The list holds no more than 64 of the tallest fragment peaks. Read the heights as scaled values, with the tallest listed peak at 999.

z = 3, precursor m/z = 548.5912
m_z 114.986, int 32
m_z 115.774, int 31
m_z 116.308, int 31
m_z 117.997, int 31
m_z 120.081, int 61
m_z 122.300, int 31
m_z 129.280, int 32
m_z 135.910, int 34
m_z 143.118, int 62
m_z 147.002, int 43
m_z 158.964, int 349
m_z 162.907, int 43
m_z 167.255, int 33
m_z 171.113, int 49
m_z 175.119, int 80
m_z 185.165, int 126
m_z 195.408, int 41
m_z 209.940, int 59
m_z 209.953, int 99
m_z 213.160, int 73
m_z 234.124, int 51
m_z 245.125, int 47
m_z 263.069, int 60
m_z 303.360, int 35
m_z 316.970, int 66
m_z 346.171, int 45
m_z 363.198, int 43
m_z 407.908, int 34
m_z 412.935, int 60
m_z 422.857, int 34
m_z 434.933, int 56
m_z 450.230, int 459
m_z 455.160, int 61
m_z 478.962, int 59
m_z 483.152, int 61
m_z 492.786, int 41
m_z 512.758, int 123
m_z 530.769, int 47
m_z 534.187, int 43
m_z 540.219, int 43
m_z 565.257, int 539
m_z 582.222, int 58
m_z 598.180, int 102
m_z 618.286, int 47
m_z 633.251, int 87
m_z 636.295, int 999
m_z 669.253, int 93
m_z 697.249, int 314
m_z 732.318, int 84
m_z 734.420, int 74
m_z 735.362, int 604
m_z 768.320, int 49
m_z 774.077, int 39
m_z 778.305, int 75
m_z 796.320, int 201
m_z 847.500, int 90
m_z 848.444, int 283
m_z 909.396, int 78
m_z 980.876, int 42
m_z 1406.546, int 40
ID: DM[+15.9949]GYDVVLVADSTSR (99%)
Modified residues: oxidation on M2 | Theoretical neutral mass: 1642.7509 Da | Matched intensity: 70% | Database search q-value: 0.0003 | Species: Nitrososphaera viennensis | Observed mass: 1642.752 Da
Labelled peaks: y1 (175.12), y3 (363.20), y4 (450.23), y5 (565.26), y6 (636.30), y7 (735.36), y8 (848.44), b2 (263.07), b4 (483.15), b5 (598.18), b6 (697.25), b7 (796.32), b8 (909.40), y2-NH3 (245.13), y3-NH3 (346.17), y6-H2O (618.29), b6-CH4SO (633.25), b7-CH4SO (732.32), b7-H2O (778.31), a4 (455.16), a6 (669.25), a7 (768.32), int(VA-CO) (143.12), int(VA) (171.11), int(VL-CO) (185.17), int(VL) (213.16)

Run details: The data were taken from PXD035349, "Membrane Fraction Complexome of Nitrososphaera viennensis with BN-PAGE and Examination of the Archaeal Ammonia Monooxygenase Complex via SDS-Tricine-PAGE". Organism: Nitrososphaera viennensis EN76. Sample details: strain: EN76; material: membrane fraction; medium: freshwater medium with ammonium chloride and pyruvate; setting: continuous bioreactor culture; extract: n-dodecyl-beta-D-maltoside solubilised membrane proteins, gel bands. The proteins were cleaved with trypsin. Instrument used: Q Exactive HF. Where isotope peaks gave a fragment's charge, it was converted to its singly charged m/z.